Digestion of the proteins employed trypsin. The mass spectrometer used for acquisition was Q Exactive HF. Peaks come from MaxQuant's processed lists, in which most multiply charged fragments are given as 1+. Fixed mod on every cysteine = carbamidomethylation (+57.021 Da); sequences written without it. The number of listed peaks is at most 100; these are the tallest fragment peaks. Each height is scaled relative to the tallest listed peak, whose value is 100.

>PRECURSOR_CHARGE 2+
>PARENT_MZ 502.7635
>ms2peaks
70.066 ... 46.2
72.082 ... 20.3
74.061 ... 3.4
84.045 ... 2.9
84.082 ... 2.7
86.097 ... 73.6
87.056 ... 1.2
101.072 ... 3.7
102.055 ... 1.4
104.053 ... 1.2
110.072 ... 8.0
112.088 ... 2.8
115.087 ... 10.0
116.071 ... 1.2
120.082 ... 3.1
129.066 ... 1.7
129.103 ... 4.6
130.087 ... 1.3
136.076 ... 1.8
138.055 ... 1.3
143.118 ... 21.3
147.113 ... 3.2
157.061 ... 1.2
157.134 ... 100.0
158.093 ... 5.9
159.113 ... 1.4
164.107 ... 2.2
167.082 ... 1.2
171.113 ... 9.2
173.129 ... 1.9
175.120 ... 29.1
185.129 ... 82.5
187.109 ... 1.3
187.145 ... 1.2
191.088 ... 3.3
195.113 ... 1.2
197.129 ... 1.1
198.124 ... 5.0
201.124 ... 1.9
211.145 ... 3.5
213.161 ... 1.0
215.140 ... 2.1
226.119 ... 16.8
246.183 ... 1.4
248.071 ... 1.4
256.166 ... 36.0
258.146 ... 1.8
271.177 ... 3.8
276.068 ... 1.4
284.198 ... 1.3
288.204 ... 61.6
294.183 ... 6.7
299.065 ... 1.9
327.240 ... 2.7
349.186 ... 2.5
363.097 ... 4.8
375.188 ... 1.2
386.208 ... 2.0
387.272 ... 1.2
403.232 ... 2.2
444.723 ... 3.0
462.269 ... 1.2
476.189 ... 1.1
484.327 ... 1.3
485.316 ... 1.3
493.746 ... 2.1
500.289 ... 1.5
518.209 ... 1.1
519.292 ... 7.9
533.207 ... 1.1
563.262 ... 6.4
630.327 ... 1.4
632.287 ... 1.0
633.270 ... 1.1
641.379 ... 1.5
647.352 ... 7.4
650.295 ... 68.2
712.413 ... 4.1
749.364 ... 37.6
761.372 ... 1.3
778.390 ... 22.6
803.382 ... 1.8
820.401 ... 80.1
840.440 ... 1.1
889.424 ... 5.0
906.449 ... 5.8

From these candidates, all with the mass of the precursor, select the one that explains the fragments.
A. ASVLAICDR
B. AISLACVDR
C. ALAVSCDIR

Answer: C

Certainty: 0.99
Assigned peaks:
  72.082 immonium V
  86.097 immonium L/I
  112.088 immonium R-NH3
  143.118 internal AV-CO
  157.134 a2
  158.093 y1-NH3
  159.113 internal VS-CO
  171.113 internal AV
  175.120 y1
  185.129 b2
  187.109 internal VS
  248.071 internal SC
  256.166 b3
  258.146 internal AVS
  271.177 y2-NH3
  276.068 internal CD
  284.198 internal LAV
  288.204 y2
  363.097 internal SCD
  375.188 y6 2+
  386.208 y3-NH3
  403.232 y3
  563.262 y4
  632.287 y5-H2O
  633.270 y5-NH3
  650.295 y5
  749.364 y6
  820.401 y7